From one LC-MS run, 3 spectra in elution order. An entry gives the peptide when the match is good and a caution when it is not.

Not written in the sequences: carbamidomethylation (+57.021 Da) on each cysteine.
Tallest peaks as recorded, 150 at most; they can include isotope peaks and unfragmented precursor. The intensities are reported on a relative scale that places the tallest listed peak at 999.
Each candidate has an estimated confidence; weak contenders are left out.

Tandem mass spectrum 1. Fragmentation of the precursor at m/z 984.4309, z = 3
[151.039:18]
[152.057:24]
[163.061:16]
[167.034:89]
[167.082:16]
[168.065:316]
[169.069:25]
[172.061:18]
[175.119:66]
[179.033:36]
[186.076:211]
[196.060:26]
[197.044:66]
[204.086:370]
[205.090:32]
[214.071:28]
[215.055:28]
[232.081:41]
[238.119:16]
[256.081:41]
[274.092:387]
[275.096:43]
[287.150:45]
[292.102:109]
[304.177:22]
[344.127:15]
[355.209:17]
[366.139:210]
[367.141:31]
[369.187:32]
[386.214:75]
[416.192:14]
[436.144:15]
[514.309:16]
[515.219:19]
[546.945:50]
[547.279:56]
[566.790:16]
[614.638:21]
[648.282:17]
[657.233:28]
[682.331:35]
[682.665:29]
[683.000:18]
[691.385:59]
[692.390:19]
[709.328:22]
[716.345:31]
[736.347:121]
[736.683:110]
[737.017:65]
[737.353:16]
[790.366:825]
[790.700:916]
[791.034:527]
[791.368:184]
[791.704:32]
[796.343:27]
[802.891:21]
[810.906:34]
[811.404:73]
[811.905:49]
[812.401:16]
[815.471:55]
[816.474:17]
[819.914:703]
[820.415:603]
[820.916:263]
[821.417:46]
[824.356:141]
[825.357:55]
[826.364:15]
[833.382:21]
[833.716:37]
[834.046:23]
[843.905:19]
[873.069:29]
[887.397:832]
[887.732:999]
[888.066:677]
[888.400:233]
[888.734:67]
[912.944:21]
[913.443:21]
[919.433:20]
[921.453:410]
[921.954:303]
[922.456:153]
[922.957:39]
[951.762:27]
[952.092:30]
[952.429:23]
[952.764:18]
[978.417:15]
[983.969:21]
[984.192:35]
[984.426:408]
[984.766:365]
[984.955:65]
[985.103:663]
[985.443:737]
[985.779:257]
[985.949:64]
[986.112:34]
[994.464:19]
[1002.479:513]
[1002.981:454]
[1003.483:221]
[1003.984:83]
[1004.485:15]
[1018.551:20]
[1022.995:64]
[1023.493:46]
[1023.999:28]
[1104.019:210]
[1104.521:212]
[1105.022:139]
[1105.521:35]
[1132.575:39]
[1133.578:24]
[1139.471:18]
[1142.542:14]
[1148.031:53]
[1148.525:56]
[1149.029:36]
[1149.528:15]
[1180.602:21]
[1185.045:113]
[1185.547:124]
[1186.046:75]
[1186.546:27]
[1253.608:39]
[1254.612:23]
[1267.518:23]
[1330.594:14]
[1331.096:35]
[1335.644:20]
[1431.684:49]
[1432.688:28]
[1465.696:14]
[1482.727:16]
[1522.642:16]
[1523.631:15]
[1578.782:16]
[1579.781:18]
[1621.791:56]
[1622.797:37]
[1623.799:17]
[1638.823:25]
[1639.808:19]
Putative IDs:
1. FREFEDSTLKPNR plus O-linked sugar of composition HexNAc2Hex2NeuAc2 (+1312.455 Da), site not determined: 0.90
Fragment matches:
ox HexNAc-2H2O	168.07
ox HexNAc-2H2O isotope	169.07
y1	175.12
ox HexNAc-H2O	186.08
ox HexNAc	204.09
ox HexNAc isotope	205.09
ox NeuAc-H2O	274.09
ox NeuAc-H2O isotope	275.10
b2-NH3	287.15
ox NeuAc	292.10
b2	304.18
ox HexHexNAc	366.14
ox HexHexNAc isotope	367.14
y3-NH3	369.19
y3	386.21
b3-NH3	416.19
y4	514.31
Y0 3+	546.95
Y0 3+ isotope	547.28
Y1 3+	614.64
ox HexHexNAcNeuAc	657.23
b5	709.33
y7	815.47
y7 isotope	816.47
Y0 2+	819.91
Y0 2+ isotope	820.42
Y0 2+ 2nd isotope	820.92
Y0 2+ 3rd isotope	821.42
b6	824.36
b6 isotope	825.36
b6 2nd isotope	826.36
Y1 2+	921.45
Y1 2+ isotope	921.95
Y1 2+ 2nd isotope	922.46
Y1 2+ 3rd isotope	922.96
p 3+	984.43
p 3+ isotope	984.77
p 3+ 2nd isotope	985.10
p 3+ 3rd isotope	985.44
b10	1253.61
b10 isotope	1254.61
y11	1335.64
Y0	1638.82

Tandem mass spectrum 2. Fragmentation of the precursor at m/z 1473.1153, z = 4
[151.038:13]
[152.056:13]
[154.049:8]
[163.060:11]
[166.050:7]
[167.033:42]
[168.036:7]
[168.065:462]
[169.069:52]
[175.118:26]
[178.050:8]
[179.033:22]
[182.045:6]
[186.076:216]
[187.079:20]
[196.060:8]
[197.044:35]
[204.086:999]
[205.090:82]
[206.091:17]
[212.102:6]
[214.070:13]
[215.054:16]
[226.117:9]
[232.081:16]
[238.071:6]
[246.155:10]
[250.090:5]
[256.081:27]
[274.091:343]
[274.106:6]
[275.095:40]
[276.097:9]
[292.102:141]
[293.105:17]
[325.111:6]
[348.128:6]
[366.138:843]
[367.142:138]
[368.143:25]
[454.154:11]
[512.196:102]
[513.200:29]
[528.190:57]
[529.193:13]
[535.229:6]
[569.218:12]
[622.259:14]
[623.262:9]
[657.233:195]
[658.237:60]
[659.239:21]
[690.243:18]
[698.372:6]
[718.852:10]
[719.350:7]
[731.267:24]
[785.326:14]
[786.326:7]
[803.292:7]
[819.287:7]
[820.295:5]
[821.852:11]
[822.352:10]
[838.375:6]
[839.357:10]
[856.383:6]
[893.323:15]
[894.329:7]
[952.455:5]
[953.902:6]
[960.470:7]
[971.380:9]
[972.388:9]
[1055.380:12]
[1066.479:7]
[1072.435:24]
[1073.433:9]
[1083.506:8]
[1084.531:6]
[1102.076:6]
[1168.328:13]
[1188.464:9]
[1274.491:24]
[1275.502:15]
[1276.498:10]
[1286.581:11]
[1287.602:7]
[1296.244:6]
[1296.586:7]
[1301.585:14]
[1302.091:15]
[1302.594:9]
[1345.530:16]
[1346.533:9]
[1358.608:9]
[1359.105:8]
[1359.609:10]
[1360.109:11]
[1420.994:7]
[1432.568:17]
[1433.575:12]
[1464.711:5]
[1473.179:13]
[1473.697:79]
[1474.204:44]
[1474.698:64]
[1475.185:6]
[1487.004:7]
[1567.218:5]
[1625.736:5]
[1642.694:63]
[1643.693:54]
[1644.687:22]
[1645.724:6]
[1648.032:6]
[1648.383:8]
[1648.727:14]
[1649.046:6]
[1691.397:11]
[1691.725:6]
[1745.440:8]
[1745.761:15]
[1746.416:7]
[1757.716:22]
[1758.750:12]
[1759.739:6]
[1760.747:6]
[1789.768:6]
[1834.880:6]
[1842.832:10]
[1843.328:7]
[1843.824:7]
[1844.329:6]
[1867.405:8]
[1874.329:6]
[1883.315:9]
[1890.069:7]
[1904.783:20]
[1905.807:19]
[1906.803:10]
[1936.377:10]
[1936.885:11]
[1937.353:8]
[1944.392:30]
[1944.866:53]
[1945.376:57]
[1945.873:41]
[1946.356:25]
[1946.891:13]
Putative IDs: no reliable match

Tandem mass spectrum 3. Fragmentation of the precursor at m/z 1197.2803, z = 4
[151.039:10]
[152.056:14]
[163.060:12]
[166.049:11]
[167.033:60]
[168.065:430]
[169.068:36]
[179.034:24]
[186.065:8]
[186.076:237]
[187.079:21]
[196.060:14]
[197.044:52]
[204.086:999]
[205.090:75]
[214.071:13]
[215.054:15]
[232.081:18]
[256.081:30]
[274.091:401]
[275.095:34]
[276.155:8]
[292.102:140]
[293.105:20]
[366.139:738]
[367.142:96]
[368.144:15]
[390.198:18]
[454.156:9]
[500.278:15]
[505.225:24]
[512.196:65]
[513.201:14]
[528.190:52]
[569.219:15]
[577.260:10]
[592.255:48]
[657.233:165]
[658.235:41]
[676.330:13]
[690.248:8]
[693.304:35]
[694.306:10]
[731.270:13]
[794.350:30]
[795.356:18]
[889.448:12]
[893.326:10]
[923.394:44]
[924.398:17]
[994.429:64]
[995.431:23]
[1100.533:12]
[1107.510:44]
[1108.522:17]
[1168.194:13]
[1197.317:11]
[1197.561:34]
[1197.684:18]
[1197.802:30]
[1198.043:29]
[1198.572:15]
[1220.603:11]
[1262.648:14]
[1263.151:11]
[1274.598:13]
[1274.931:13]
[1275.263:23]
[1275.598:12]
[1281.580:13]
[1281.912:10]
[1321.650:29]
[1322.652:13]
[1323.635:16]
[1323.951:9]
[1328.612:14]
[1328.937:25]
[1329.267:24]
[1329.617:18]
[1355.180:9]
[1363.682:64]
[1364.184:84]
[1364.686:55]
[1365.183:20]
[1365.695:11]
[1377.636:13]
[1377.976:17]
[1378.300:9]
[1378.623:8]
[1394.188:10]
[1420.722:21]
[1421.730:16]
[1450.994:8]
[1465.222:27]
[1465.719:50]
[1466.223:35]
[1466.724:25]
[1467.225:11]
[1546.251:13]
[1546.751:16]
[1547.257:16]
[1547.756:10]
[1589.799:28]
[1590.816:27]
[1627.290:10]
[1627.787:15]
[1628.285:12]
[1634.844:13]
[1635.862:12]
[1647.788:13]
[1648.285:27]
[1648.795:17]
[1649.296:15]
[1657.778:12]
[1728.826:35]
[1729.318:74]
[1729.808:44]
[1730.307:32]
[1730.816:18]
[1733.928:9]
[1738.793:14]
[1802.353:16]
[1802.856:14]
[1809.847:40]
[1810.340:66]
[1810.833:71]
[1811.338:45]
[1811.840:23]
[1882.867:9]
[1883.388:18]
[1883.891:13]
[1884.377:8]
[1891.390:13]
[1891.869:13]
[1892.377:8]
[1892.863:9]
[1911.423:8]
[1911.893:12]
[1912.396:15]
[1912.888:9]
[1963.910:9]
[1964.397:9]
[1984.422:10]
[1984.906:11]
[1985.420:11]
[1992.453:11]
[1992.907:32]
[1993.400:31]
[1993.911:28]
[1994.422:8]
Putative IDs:
1. ADDKFVN[Glycan:HexNAc5Hex5Fuc1NeuAc1]VTIVTILAETTSDNEK: 0.90
Fragment matches:
ox HexNAc-2H2O	168.07
ox HexNAc-2H2O isotope	169.07
ox HexNAc-H2O	186.08
ox HexNAc-H2O isotope	187.08
ox HexNAc	204.09
ox HexNAc isotope	205.09
ox NeuAc-H2O	274.09
ox NeuAc-H2O isotope	275.10
ox NeuAc	292.10
ox NeuAc isotope	293.11
ox HexHexNAc	366.14
ox HexHexNAc isotope	367.14
ox HexHexNAc 2nd isotope	368.14
y3	390.20
y4	505.23
ox HexHexNAcFuc	512.20
ox HexHexNAcFuc isotope	513.20
ox Hex2HexNAc	528.19
y5	592.26
ox HexHexNAcNeuAc	657.23
ox HexHexNAcNeuAc isotope	658.24
b6	676.33
y6	693.30
y6 isotope	694.31
y7	794.35
y7 isotope	795.36
b8	889.45
y8	923.39
y8 isotope	924.40
y9	994.43
y9 isotope	995.43
y10	1107.51
y10 isotope	1108.52
y11	1220.60
y12	1321.65
y12 isotope	1322.65
Y1 2+	1363.68
Y1 2+ isotope	1364.18
Y1 2+ 2nd isotope	1364.69
Y1 2+ 3rd isotope	1365.18
y13	1420.72
y13 isotope	1421.73
Y2 2+	1465.22
Y2 2+ isotope	1465.72
Y2 2+ 2nd isotope	1466.22
Y2 2+ 3rd isotope	1466.72
Y3 2+	1546.25
Y3 2+ isotope	1546.75
Y3 2+ 2nd isotope	1547.26
Y3 2+ 3rd isotope	1547.76
Y4 2+	1627.29
Y4 2+ isotope	1627.79
Y4 2+ 2nd isotope	1628.29
y15	1634.84

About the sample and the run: enzyme=trypsin. Ion dissociation was performed by HCD.